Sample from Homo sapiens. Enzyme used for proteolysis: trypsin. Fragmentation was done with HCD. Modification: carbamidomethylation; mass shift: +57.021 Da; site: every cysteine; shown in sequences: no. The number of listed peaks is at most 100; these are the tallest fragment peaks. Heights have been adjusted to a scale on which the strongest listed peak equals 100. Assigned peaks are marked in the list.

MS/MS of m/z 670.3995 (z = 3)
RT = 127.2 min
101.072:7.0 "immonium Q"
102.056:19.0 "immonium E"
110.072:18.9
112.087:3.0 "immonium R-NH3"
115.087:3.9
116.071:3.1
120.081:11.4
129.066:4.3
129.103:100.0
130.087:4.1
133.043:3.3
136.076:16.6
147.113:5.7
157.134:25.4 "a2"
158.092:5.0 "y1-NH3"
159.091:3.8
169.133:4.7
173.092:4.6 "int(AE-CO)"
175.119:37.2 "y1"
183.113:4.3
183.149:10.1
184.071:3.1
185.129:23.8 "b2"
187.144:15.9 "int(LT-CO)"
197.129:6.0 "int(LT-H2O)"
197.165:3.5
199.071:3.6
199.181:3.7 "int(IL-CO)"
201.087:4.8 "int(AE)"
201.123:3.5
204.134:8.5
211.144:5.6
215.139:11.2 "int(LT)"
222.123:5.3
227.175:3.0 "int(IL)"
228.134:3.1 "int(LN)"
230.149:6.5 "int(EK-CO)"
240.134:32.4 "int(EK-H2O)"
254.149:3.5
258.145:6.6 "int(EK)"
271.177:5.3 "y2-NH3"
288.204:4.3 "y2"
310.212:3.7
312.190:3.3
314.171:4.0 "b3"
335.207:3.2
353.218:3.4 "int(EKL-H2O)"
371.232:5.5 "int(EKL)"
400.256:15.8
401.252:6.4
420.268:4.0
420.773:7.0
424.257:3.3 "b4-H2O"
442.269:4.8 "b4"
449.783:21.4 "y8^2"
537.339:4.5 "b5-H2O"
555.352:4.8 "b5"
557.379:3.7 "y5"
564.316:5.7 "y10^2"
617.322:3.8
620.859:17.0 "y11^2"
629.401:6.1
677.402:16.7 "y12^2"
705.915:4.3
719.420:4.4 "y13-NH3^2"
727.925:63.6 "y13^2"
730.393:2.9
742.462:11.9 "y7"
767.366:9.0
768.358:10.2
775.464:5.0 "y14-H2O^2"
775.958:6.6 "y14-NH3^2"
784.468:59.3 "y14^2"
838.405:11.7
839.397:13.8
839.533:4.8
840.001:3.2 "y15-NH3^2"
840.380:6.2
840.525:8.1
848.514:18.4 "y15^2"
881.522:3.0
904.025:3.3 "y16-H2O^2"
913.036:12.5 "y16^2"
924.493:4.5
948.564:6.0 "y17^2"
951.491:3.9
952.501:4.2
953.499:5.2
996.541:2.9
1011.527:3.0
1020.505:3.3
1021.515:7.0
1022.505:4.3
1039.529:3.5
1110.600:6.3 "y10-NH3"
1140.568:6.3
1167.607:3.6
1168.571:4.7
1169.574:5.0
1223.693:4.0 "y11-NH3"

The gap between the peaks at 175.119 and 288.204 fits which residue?
The observed gap, 113.085, agrees with the residue mass of leucine or isoleucine (L/I), 113.084.

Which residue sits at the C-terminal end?
R = arginine.

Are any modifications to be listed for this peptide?
The answer is no.

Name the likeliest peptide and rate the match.
LAEKLTILNDRGQGVLIR [0.99]

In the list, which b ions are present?
b2, b3, b4 and b5.

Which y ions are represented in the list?
y1, y2, y5, y7, y8, y10, y11, y12, y13, y14, y15, y16 and y17.

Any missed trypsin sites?
Cleavage did not occur after K4 and R11; the total is 2.

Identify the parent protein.
Nck-associated protein 1-like (NCKAP1L, P55160), residues 11 to 28.